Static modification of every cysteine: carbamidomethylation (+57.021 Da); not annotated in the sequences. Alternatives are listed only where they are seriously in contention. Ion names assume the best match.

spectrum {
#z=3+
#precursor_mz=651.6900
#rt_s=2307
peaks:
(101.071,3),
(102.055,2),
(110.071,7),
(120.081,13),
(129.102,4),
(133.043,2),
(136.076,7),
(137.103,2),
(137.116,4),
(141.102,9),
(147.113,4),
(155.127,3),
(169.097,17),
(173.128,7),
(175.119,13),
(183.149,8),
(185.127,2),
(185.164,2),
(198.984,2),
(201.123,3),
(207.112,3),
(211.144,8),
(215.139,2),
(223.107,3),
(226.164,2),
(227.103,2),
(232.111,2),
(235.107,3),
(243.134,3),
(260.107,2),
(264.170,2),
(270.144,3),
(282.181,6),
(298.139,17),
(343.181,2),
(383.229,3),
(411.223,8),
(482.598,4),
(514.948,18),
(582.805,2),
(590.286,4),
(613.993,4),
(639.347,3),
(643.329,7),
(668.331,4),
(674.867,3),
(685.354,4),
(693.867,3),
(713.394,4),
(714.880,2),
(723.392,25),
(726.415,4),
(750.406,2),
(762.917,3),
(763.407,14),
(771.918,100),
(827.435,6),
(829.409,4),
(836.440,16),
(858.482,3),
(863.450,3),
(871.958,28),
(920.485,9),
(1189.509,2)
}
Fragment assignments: 175.119 y1+ +R, 685.354 y5+, 343.181 y5++, 582.805 y9++, 639.347 y10++ +L, 674.867 y11++ +A, 723.392 y12++ +P, 771.918 y13++ +P, 836.440 y14++ +E, 871.958 y15++ +A, 920.485 y16++ +P, 613.993 y16+++, 211.144 b2+ +LP, 282.181 b3+ +A, 411.223 b4+ +E, 668.331 y5-NH3+, 714.880 y12-NH3++, 762.917 y13-H2O++, 763.407 y13-NH3++, 827.435 y14-H2O++, 863.450 y15-NH3++, 264.170 b3-H2O+, 183.149 a2+, 383.229 a4+, 141.102 PA-CO internal, 169.097 PA internal, 185.127 AL internal, 227.103 EP internal, 298.139 PAE internal, 101.071 imm(Q), 102.055 imm(E), 110.071 imm(H), 133.043 imm(C(cam))
Leading candidate: LPAEPPALLQTHPPCRR
Confidence in the match: 99%
Mods: only the fixed ones
Chemical formula: C86H141N27O23S
Calculated monoisotopic mass: 1952.0414 Da
Precursor mass error: +3.4 ppm
Explained intensity: 72%
Bond coverage: 10 of 16
Protein: A-kinase anchor protein 1, mitochondrial (AKAP1, Q92667)
Protein positions: 88-104
Taxon: Homo sapiens
Neutral mass: 1952.048 Da

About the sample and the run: The analysed material came from Homo sapiens. enzyme=trypsin. Acquired with HCD fragmentation.